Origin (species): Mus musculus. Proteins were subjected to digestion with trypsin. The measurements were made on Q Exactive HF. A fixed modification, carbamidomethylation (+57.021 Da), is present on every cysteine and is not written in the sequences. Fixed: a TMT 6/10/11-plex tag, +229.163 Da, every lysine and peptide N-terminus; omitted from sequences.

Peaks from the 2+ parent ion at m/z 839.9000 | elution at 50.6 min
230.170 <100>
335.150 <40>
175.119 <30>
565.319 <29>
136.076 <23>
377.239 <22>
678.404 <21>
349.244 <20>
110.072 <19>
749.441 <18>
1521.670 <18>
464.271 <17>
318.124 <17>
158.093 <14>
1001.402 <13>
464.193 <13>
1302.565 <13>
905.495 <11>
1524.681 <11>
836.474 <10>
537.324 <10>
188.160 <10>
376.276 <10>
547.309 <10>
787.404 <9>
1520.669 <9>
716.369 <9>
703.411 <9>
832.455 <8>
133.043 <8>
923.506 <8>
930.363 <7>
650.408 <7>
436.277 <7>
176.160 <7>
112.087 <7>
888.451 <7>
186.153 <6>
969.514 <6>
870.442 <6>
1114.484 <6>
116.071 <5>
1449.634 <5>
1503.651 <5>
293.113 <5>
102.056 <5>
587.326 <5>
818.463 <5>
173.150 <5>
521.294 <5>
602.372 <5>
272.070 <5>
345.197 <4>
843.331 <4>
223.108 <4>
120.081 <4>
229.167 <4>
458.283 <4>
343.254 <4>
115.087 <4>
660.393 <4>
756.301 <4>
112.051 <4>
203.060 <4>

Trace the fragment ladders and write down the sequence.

The precursor at m/z 839.9000, charge 2+, has a neutral mass of 1677.785 Da.

y series from the C-terminal end, starting value H2O + H+ (19.018):
y1 175.119: +156.101 = R
y2 335.150: +160.031 = C(+57.02)
y3 464.193: +129.043 = E
y5 756.301: +292.108 = a gap that fits E + Y (order open)
y6 843.331: +87.030 = S
y7 930.363: +87.032 = S
y8 1001.402: +71.039 = A
y9 1114.484: +113.082 = L/I
y11 1302.565: +188.081 = a gap that fits G + M, or S + T (order open)
Between the last y ion and the whole peptide (MH+): 376.23 = F with the terminal +229.16

b ions read from the N-terminal end; the starting point is a proton (1.007):
b1 377.239: +376.232 = F with the terminal +229.16
b2 464.271: +87.032 = S
b3 565.319: +101.048 = T
b4 678.404: +113.085 = L/I
b5 749.441: +71.037 = A
b6 836.474: +87.033 = S
b7 923.506: +87.032 = S

The steps fix FSTLASS[292.108 Da]ECR, where a mass stands for residues that they leave open. L stands for leucine or isoleucine, which have the same mass.

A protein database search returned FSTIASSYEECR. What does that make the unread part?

292.108 Da is YE, whose residues add up to 292.106.
Calculated mass 1677.787 Da; observed 1677.785 Da.

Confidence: 99%
Interpreted peaks: y(1) (175.119); y(2) (335.150); y(3) (464.193); y(5) (756.301); y(6) (843.331); y(7) (930.363); y(8) (1001.402); y(9) (1114.484); y(11) (1302.565); b(1) (377.239); b(2) (464.271); b(3) (565.319); b(4) (678.404); b(5) (749.441); b(6) (836.474); b(7) (923.506); y(1)-NH3 (158.093); y(2)-NH3 (318.124); b(3)-H2O (547.309); b(4)-H2O (660.393); b(6)-H2O (818.463); b(7)-H2O (905.495); a(1) (349.244); a(2) (436.277); a(3) (537.324); a(4) (650.408); internal YE (293.113); imm E (102.056); imm R-NH3 (112.087); imm F (120.081); imm C(cam) (133.043); imm Y (136.076); cleaved tag (230.170)